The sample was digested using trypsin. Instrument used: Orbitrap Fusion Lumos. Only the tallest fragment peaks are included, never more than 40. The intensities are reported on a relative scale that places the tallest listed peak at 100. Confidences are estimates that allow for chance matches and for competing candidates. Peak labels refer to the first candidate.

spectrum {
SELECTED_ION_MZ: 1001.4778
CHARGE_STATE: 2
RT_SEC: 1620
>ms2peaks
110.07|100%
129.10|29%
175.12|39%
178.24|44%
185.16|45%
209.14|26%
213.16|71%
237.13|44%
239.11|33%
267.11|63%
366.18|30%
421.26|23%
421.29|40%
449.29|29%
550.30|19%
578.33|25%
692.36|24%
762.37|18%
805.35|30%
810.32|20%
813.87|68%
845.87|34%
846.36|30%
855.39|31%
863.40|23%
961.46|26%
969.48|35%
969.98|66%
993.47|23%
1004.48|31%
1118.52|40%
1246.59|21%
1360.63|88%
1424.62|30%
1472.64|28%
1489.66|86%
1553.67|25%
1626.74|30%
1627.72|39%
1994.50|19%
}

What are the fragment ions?
175.12 is y1 +R, 421.26 is y3 +VF, 550.30 is y4 +E, 1424.62 is y11, 1553.67 is y12 +E, 845.87 is y13 2+ +H, 213.16 is b2 +IV, 449.29 is b4 +VH, 578.33 is b5 +E, 692.36 is b6 +N, 762.37 is y6-CH4SO, 1004.48 is y8-CH4SO, 1118.52 is y9-CH4SO, 1360.63 is y11-CH4SO, 1489.66 is y12-CH4SO, 813.87 is y13-CH4SO 2+, 185.16 is a2, 421.29 is a4, 969.48 is parent-CH4SO 2+, 366.18 is int. VHE, 110.07 is imm H, 969.98 is parent-CH4SO 2+ isotope

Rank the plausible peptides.
1. IVVHENQNNQM(ox)EEVFR [confident, 99%]

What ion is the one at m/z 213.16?
The ion at m/z 213.16 is b2, corresponding to the first 2 residues (IV), charge 1+.